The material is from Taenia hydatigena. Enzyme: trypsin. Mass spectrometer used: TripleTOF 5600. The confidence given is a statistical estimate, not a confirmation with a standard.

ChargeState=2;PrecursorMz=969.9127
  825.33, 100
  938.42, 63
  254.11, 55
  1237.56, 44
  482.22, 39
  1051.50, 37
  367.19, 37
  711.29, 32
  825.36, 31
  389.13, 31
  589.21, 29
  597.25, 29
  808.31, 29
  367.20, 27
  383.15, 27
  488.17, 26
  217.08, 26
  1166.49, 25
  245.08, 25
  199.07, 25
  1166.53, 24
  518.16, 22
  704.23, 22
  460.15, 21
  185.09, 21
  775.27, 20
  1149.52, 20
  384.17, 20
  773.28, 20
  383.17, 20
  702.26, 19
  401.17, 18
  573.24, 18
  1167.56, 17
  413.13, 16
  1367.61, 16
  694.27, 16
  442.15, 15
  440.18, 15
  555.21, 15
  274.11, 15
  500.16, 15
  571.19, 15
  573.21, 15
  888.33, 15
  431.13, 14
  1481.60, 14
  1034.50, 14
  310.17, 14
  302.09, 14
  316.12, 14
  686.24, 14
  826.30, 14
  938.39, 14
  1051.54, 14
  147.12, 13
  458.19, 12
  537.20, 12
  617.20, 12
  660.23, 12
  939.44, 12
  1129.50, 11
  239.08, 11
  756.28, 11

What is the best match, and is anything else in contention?
[+42.0106]-AASEGDEADLLNNDDGYK (99%)

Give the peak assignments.
147.12 = y1, 185.09 = b2, 199.07 = int. SE-H2O, 217.08 = int. SE, 245.08 = int. DE, 254.11 = b3-H2O, 367.20 = y3, 383.15 = b4-H2O, 389.13 = int. SEGD, 401.17 = b4, 440.18 = b5-H2O, 458.19 = b5, 482.22 = y4, 555.21 = b6-H2O, 573.21 = b6, 597.25 = y5, 694.27 = y6-NH3, 702.26 = b7, 711.29 = y6, 808.31 = y7-NH3, 825.33 = y7, 825.36 = y15-H2O²⁺, 888.33 = b9, 938.42 = y8, 1034.50 = y9-NH3, 1051.50 = y9, 1149.52 = y10-NH3, 1166.53 = y10, 1237.56 = y11

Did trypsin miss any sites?
Missed sites: 0.